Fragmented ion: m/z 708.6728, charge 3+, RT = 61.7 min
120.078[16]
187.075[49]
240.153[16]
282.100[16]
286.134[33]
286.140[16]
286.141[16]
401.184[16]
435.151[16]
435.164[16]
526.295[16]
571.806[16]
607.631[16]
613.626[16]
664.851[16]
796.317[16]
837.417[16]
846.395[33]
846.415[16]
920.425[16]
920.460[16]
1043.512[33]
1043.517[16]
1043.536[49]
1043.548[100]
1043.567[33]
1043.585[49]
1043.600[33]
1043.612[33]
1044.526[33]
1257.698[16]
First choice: DAVFDTM(+15.99)ADVPEEVATNKR
Conf.: fairly confident, 90%
Mods: oxidation on M7
Calculated mass: 2122.9841 Da
Precursor mass error: +5.9 ppm
Explained intensity: 35%
Backbone bonds with an ion: 6 of 18
Protein: Uncharacterized protein (CHLRE_06g294950v5, A0A2K3DQI2)
Residues: 153-171
Peaks accounted for: 1043.548: y9 | 187.075: b2 | 846.395: y15++ | 120.078: imm(F) | 286.140: b3 | 571.806: y10++ | 613.626: y16+++ | 664.851: y12++ | 796.317: b7

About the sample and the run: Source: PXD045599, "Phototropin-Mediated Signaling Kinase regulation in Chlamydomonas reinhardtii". The sample analysed here came from Chlamydomonas reinhardtii. Protein cleavage by trypsin. The peptides were measured on TripleTOF 5600.